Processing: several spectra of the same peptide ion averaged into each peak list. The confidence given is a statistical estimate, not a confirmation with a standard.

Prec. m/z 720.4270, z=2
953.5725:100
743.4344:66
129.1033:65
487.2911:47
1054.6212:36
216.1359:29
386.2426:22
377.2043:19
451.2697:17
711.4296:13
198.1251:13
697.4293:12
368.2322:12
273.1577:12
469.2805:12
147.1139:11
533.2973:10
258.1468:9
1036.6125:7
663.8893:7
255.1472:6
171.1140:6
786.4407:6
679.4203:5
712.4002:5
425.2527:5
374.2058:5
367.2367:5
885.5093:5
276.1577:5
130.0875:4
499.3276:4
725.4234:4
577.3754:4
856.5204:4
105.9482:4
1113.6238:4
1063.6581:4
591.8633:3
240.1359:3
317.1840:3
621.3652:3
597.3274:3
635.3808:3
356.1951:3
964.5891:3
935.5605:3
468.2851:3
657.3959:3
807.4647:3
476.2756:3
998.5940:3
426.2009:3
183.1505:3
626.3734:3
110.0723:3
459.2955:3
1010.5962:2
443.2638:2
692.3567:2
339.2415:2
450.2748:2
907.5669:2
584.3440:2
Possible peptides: {"IGSKTPIPLGVTEK": "99%"}
Modifications: none; Formula: C65H114N16O20; Explained intensity: 88%; Bond coverage: 12 of 13; Source protein: Der GTPase-activating protein YihI (yihI, P0A8H6); Protein positions: 66-79; Species: Escherichia coli; Order not fixed by the main ion series: P8-L9
Marked peaks: 147.1139 -> y1, 276.1577 -> y2, 377.2043 -> y3, 476.2756 -> y4, 533.2973 -> y5, 743.4344 -> y7, 856.5204 -> y8, 953.5725 -> y9, 1054.6212 -> y10, 591.8633 -> y11++, 635.3808 -> y12++, 663.8893 -> y13++, 171.1140 -> b2, 258.1468 -> b3, 386.2426 -> b4, 487.2911 -> b5, 584.3440 -> b6, 697.4293 -> b7, 907.5669 -> b9, 964.5891 -> b10, 1063.6581 -> b11, 129.1033 -> y1-H2O, 130.0875 -> y1-NH3, 725.4234 -> y7-H2O, 935.5605 -> y9-H2O, 468.2851 -> y9-H2O++, 1036.6125 -> y10-H2O, 626.3734 -> y12-H2O++, 240.1359 -> b3-H2O, 368.2322 -> b4-H2O, 469.2805 -> b5-H2O, 679.4203 -> b7-H2O, 459.2955 -> a5, 711.4296 -> p-H2O++, 198.1251 -> internal SK-H2O, 216.1359 -> internal SK, 255.1472 -> internal GSK-H2O, 273.1577 -> internal GSK, 317.1840 -> internal SKT, 367.2367 -> internal PLGV, 374.2058 -> internal GSKT, 577.3754 -> internal PIPLGV, 597.3274 -> internal PLGVTE

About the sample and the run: Organism(s): Escherichia coli. Fragmentation was done with HCD.